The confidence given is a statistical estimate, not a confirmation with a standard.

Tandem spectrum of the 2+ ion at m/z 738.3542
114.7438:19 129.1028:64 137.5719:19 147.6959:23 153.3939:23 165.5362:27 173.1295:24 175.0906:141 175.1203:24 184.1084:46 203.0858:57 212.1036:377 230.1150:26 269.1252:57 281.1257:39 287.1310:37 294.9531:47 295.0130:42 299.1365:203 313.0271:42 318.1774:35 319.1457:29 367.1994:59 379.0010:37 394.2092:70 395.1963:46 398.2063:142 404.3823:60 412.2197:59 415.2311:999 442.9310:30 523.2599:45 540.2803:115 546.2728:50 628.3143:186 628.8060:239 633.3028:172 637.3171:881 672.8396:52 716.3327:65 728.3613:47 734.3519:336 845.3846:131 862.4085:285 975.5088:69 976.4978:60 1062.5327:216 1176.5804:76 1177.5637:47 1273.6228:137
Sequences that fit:
* MAPNSLQTSMPGNK, 99%
Modifications: none | Calculated mass: 1474.6908 Da | Error: +2.0 ppm | Bond coverage: 11 of 13 | Residues the ladder does not order: G12-K14
Matched peaks:
ion	m/z
y4	415.2311
y12(2+)	637.3171
int PN	212.1036
y7	734.3519
y8	862.4085
y12-NH3(2+)	628.8060
y10	1062.5327
int PNS	299.1365
y12-H2O(2+)	628.3143
y6	633.3028
y4-NH3	398.2063
a2	175.0906
y12	1273.6228
y8-NH3	845.3846
int PNSLQ	540.2803
y11	1176.5804
y9	975.5088
y7-H2O	716.3327
y1-H2O	129.1028
int PNSL	412.2197
b2	203.0858
int PGN	269.1252
y13(2+)	672.8396
y5	546.2728
int PN-CO	184.1084
y10-NH3(2+)	523.2599
int PNS-H2O	281.1257
y3	318.1774
int QT	230.1150

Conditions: organism=Homo sapiens. Tandem mass spectra were obtained by HCD.